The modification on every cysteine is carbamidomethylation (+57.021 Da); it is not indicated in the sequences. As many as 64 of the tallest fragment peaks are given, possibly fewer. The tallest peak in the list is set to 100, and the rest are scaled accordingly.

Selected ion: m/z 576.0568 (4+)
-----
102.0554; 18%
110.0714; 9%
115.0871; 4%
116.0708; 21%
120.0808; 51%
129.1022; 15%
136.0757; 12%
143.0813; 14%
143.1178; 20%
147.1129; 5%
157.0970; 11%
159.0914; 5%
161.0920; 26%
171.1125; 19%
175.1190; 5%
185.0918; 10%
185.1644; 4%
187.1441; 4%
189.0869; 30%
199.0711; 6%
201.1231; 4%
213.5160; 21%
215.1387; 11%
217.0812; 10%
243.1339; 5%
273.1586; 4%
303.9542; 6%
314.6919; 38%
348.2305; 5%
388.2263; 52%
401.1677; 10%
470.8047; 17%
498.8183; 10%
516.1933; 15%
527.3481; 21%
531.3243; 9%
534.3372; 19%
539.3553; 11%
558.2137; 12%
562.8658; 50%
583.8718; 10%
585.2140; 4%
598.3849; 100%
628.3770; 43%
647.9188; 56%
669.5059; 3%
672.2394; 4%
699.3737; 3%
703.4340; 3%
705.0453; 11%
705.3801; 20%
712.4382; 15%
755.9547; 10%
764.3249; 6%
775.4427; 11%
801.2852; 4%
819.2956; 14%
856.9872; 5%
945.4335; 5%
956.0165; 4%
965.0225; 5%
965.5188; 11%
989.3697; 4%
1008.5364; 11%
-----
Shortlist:
1) STPSSEDSSEVAALSALRPLRK | 99%
PTMs: none; Chemical formula: C96H165N29O36; Theoretical neutral mass: 2300.1972 Da; Share of listed intensity explained: 46%; Bond coverage: 12 of 21; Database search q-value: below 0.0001; Protein's organism: Mus musculus; Measured neutral mass: 2300.198 Da
Identified fragments: immonium E (102.0554) | y(1)-H2O (129.1022) | y(1) (147.1129) | a(2) (161.0920) | b(2) (189.0869) | int PSSE (401.1677) | y(8)(2+) (470.8047) | int PSSED (516.1933) | y(9)(2+) (527.3481) | y(10)(2+) (562.8658) | y(11)(2+) (598.3849) | y(12)(2+) (647.9188) | y(13)-H2O(2+) (703.4340) | y(20)(3+) (705.0453) | y(20)(3+) 13C (705.3801) | y(13)(2+) (712.4382) | y(14)(2+) (755.9547) | y(16)(2+) (856.9872) | y(18)-H2O(2+) (956.0165) | y(18)(2+) (965.0225) | b(10)-H2O (989.3697) | y(19)(2+) (1008.5364)

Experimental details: The sample under study is from Mus musculus. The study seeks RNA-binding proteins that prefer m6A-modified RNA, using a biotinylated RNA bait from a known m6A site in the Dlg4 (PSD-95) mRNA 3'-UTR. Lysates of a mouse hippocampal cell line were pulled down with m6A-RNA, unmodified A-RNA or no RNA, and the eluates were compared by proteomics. Experimental condition: strain: mHippoE-2; material: hippocampal cell line lysate; extract: RNA pulldown, streptavidin-agarose, biotin elution. enzyme=trypsin. Measurements were performed with Q Exactive HF as the instrument.